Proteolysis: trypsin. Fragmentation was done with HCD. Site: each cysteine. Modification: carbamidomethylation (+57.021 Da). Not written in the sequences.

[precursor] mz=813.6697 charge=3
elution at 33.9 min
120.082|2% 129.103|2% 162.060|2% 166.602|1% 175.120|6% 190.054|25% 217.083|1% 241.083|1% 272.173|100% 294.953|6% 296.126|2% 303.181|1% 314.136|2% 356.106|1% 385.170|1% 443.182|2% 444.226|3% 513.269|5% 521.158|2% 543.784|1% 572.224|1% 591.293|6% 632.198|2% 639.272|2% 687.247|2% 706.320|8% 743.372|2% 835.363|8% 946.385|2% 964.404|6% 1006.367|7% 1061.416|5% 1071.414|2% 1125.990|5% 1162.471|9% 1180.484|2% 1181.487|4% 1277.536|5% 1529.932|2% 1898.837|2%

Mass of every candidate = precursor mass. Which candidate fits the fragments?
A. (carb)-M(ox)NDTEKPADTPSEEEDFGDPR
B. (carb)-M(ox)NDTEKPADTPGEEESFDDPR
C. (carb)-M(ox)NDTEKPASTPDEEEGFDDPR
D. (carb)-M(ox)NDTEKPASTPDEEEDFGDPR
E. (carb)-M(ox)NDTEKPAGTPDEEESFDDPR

The answer is A. b and y ions matched to peaks: 12 for A, 9 for B, 7 for C, 9 for D and 4 for E.

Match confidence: almost certain
Identified fragments: 272.173 (y2) | 1162.471 (b10) | 706.320 (y6) | 835.363 (y7) | 964.404 (y8) | 175.120 (y1) | 591.293 (y5) | 1061.416 (b9) | 1277.536 (y11) | 444.226 (y4) | 1180.484 (y10) | 687.247 (internal PSEEED) | 639.272 (y11++) | 314.136 (internal DTP) | 443.182 (internal PSEE) | 632.198 (b5-H2O) | 296.126 (internal DTP-H2O) | 120.082 (imm F) | 572.224 (internal PSEEE) | 217.083 (internal DT)